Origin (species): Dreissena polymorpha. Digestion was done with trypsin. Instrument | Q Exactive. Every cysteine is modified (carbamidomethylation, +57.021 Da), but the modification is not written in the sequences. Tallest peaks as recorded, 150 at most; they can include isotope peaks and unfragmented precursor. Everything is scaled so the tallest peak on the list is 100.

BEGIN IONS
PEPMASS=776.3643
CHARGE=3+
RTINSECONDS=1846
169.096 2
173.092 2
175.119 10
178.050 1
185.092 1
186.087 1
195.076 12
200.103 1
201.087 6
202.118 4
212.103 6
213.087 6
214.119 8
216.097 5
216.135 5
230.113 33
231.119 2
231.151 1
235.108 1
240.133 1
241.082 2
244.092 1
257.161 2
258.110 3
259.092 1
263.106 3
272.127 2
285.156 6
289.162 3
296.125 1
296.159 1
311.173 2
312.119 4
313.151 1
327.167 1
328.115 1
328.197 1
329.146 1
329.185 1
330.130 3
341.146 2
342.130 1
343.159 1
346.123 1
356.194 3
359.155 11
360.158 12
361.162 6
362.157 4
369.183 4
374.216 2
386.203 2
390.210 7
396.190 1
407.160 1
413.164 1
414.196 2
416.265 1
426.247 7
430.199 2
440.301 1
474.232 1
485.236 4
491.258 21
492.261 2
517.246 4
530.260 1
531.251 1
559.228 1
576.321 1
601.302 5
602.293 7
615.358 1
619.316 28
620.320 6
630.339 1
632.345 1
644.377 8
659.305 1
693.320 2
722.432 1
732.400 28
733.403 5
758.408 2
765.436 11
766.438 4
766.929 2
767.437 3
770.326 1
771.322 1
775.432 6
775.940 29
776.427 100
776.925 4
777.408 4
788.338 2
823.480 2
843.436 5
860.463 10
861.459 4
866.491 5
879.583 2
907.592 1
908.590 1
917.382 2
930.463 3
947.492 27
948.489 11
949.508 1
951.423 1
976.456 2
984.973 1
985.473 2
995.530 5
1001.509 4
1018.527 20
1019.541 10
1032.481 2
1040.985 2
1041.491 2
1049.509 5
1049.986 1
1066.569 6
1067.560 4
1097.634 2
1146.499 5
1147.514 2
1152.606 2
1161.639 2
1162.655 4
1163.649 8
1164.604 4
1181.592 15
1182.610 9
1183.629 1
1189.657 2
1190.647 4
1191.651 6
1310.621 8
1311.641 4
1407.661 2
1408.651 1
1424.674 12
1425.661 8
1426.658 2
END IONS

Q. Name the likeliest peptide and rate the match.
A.
1. TQEAEESKNEYASQLQTTNR	99%

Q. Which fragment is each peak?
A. 173.092 [int. EA-CO], 175.119 [y(1)], 201.087 [int. EA], 202.118 [a(2)], 212.103 [b(2)-H2O], 213.087 [b(2)-NH3], 216.097 [int. SQ], 216.135 [int. SK], 230.113 [b(2)], 231.119 [b(2) 13C], 235.108 [int. YA], 241.082 [int. EE-H2O], 244.092 [int. NE], 258.110 [int. QE], 259.092 [int. EE], 289.162 [y(2)], 311.173 [int. SQL-H2O], 312.119 [int. EAE-H2O], 328.115 [int. EES-H2O], 329.146 [int. QEA], 329.185 [int. SQL], 330.130 [int. EAE], 341.146 [b(3)-H2O], 342.130 [b(3)-NH3], 346.123 [int. EES], 359.155 [b(3)], 390.210 [y(3)], 407.160 [int. NEY], 413.164 [b(4)-NH3], 474.232 [y(4)-NH3], 491.258 [y(4)], 492.261 [y(4) 13C], 601.302 [y(5)-H2O], 602.293 [y(5)-NH3], 619.316 [y(5)], 620.320 [y(5) 13C], 732.400 [y(6)], 733.403 [y(6) 13C], 843.436 [y(7)-NH3], 860.463 [y(7)], 861.459 [y(7) 13C], 930.463 [y(8)-NH3], 947.492 [y(8)], 948.489 [y(8) 13C], 976.456 [y(17)-NH3^2], 984.973 [y(17)^2], 985.473 [y(17)^2 13C], 1001.509 [y(9)-NH3], 1018.527 [y(9)], 1040.985 [y(18)-NH3^2], 1041.491 [y(18)-NH3^2 13C], 1146.499 [b(10)], 1181.592 [y(10)], 1407.661 [y(12)-NH3], 1424.674 [y(12)]

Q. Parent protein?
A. Formin-binding protein 1-like (DPMN_154553, A0A9D4FR11), residues 178 to 197.